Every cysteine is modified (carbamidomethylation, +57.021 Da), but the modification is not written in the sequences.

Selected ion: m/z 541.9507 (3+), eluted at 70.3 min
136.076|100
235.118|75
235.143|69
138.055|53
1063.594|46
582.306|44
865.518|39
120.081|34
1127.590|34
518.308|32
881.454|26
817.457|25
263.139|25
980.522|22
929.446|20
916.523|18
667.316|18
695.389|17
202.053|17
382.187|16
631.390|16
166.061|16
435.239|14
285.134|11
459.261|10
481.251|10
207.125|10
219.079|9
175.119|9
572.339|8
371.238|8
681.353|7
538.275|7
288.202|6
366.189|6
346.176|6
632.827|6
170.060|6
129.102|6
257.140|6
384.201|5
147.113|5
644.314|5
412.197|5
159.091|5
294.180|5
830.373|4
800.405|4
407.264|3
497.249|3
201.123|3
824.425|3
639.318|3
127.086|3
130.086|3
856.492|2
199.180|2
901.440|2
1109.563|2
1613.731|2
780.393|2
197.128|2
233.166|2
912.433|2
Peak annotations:
175.119 y(1) +R
288.202 y(2) +L
435.239 y(3) +M(+15.99)
582.306 y(4) +F
695.389 y(5) +I
824.425 y(6) +E
881.454 y(7) +G
980.522 y(8) +V
1127.590 y(9) +F
632.827 y(10)^2+ +H
681.353 y(11)^2+ +P
263.139 b(2) +VY
497.249 b(4) +PH
644.314 b(5) +F
800.405 b(7) +VG
929.446 b(8) +E
371.238 y(3)-64
518.308 y(4)-64
631.390 y(5)-64
817.457 y(7)-64
916.523 y(8)-64
1063.594 y(9)-64
235.143 a(2)
207.125 internal PH-28
235.118 internal PH
257.140 internal HF-28
285.134 internal HF
382.187 internal PHF
384.201 internal HFV
481.251 internal PHFV
538.275 internal PHFVG
667.316 internal PHFVGE
120.081 immonium F
136.076 immonium Y
Likeliest peptide: VYPHFVGEIFM(+15.99)LR
P(correct): 99%
PTMs: oxidation on M11; Elemental formula: C78H114N18O18S; Calculated mass: 1622.8279 Da; Explained intensity: 76%; Cleavages seen: 11 of 12; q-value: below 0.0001; Protein match: Methyltransferase (SMACR_07006, A0A8S8ZRQ7); Organism: Sordaria macrospora; Neutral mass: 1622.830 Da; Residues the ladder does not order: V1-Y2

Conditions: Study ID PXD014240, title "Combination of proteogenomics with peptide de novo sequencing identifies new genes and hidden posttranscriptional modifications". The sample comes from Sordaria macrospora. Conditions of this sample: strain: R19027 (wild type); genotype: wild type; genome: PRJNA391581; material: mycelium; time: 7 days; medium: BMM liquid medium; method: trypsin digestion, pH 8. The sample was digested using trypsin.